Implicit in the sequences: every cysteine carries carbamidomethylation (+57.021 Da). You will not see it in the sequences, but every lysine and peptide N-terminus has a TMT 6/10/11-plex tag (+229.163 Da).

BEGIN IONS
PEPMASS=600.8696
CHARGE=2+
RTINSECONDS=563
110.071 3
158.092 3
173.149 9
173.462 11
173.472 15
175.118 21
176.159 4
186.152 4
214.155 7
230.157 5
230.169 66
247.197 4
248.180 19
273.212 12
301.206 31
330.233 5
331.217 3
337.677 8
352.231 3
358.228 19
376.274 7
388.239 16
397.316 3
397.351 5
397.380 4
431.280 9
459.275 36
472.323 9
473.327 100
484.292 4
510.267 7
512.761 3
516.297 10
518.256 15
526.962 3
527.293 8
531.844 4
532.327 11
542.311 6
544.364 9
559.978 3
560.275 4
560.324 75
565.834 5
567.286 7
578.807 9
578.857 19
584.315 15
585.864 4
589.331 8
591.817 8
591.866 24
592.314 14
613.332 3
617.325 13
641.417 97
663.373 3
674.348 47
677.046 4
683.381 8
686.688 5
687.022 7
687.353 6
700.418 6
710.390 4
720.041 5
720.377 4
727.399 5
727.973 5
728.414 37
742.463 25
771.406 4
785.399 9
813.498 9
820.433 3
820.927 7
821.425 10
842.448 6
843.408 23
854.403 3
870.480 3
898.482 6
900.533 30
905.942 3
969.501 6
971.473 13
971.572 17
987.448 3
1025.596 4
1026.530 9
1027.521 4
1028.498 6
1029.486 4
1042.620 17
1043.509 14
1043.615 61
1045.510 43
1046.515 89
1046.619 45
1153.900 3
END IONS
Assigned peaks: 376.27 y1 +K, 473.33 y2 +P, 544.36 y3 +A, 641.42 y4 +P, 742.46 y5 +T, 813.50 y6 +A, 900.53 y7 +S, 301.21 b1 +A, 388.24 b2 +S, 459.28 b3 +A, 560.32 b4 +T, 728.41 b6 +PA, 542.31 b4-H2O, 273.21 a1, 431.28 a3, 532.33 a4, 700.42 a6, 591.87 parent-H2O 2+, 230.17 cleaved tag
Likeliest peptide: ASATPAPK (99%)
Mods: only the fixed ones
Formula: C48[13C]8H95N11[15N]2O15
Monoisotopic mass: 1199.7280 Da
Error: -2.8 ppm
Explained intensity: 42%
Backbone bonds with an ion: 7 of 7
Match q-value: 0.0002
Taxon: Chaetomium thermophilum
Precursor neutral mass: 1199.725 Da
Looks chimeric with: QCVGPPTGR/2 at m/z 600.82, with 175.12 y1, 518.26 b2, 527.29 y5, 584.32 y6, 617.33 b3, 674.35 b4, 683.38 y7, 843.41 y8, 969.50 b7

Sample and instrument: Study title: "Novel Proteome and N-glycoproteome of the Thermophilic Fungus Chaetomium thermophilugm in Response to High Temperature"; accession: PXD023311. The sample material stems from Thermochaetoides thermophila. Conditions of this sample: strain: CGMCC 3.17990; material: mycelium; medium: CCM medium; time: 3 days growth; temperature: 30, 50 and 55 °C mixed in one TMT set; fraction: 10. The protein sample was treated with trypsin for digestion. Instrument and fragmentation method: Q Exactive Plus, HCD.